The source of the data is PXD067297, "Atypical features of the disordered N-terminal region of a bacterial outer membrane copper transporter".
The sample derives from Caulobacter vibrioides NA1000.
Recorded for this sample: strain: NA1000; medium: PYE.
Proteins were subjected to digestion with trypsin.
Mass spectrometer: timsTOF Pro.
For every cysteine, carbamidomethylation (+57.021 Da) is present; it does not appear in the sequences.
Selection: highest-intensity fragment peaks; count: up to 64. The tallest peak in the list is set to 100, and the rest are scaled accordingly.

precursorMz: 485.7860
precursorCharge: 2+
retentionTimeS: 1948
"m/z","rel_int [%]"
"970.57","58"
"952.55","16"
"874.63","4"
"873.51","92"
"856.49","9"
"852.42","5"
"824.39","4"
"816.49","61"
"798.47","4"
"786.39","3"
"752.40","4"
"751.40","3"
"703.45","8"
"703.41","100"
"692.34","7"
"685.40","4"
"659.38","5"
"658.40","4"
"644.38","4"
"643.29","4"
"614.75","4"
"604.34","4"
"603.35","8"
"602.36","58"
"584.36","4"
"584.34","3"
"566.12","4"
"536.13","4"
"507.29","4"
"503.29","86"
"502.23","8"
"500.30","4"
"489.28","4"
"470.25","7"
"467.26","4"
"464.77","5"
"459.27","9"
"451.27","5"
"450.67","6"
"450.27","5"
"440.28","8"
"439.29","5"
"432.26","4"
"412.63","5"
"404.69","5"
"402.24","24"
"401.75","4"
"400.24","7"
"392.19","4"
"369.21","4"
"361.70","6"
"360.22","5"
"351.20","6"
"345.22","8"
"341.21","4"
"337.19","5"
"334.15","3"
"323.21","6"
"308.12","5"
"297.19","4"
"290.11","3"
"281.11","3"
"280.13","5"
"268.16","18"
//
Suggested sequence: PGLTVTGGLR
P(correct): 99%
PTMs: none
Elemental formula: C42H75N13O13
Calculated monoisotopic mass: 969.5607 Da
Intensity explained: 69%
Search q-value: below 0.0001
Protein: Vitamin B12 receptor (CCNA_01826, A0A0H3C7I0)
Position in protein: 386-395
Protein's organism: Caulobacter vibrioides
Observed mass: 969.557 Da
Specificity: one end was not made by the enzyme
Order not shown by the fragments: G8-R10
Ions assigned:
- 268.16: b3
- 341.21: a4
- 345.22: y3
- 351.20: b4-H2O
- 369.21: b4
- 402.24: y4
- 450.27: b5-H2O
- 503.29: y5
- 584.36: y6-H2O
- 602.36: y6
- 685.40: y7-H2O
- 703.41: y7
- 816.49: y8
- 856.49: y9-NH3
- 873.51: y9
- 970.57: precursor